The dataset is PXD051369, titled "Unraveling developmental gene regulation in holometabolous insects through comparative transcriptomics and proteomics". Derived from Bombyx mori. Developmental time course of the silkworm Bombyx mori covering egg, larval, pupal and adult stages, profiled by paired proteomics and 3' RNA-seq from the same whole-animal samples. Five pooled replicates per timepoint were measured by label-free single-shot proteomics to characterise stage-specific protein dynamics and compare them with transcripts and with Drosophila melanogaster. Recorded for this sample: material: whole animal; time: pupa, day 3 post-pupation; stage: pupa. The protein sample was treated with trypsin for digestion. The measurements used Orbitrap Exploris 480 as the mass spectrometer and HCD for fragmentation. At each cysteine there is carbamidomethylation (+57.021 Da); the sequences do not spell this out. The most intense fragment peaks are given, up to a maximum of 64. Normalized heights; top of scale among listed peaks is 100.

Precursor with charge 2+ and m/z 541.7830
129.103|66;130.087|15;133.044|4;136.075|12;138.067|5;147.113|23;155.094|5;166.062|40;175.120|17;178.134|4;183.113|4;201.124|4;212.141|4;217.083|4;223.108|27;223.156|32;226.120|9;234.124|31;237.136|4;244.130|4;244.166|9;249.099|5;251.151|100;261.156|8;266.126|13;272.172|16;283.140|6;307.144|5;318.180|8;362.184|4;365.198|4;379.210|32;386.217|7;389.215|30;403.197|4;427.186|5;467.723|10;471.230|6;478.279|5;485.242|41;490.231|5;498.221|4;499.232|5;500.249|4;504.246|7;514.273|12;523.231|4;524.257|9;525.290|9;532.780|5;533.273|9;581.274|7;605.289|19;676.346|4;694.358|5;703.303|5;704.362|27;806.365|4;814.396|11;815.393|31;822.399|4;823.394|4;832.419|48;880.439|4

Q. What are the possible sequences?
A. LHQVTDAGNK
P(correct): 0.99
Not ruled out: n/a

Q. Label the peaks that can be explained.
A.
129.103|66 y1-18;130.087|15 y1-17;133.044|4 unassigned;136.075|12 unassigned;138.067|5 unassigned;147.113|23 y1;155.094|5 unassigned;166.062|40 unassigned;175.120|17 unassigned;178.134|4 unassigned;183.113|4 int VT-18;201.124|4 int VT;212.141|4 unassigned;217.083|4 int TD;223.108|27 unassigned;223.156|32 a2;226.120|9 unassigned;234.124|31 unassigned;237.136|4 unassigned;244.130|4 y2-17;244.166|9 unassigned;249.099|5 unassigned;251.151|100 b2;261.156|8 y2;266.126|13 int HQ;272.172|16 unassigned;283.140|6 unassigned;307.144|5 unassigned;318.180|8 y3;362.184|4 b3-17;365.198|4 unassigned;379.210|32 b3;386.217|7 unassigned;389.215|30 y4;403.197|4 b8-17(2+);427.186|5 unassigned;467.723|10 unassigned;471.230|6 unassigned;478.279|5 b4;485.242|41 y9(2+);490.231|5 unassigned;498.221|4 unassigned;499.232|5 unassigned;500.249|4 unassigned;504.246|7 y5;514.273|12 unassigned;523.231|4 unassigned;524.257|9 unassigned;525.290|9 unassigned;532.780|5 prec-18(2+);533.273|9 prec-17(2+);581.274|7 unassigned;605.289|19 y6;676.346|4 b6-18;694.358|5 b6;703.303|5 unassigned;704.362|27 y7;806.365|4 unassigned;814.396|11 unassigned;815.393|31 y8-17;822.399|4 unassigned;823.394|4 unassigned;832.419|48 y8;880.439|4 unassigned

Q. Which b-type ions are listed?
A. b2, b3, b4 and b6.

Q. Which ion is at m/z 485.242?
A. m/z 485.242 = y9(2+); the last 9 residues (HQVTDAGNK), charge 2+.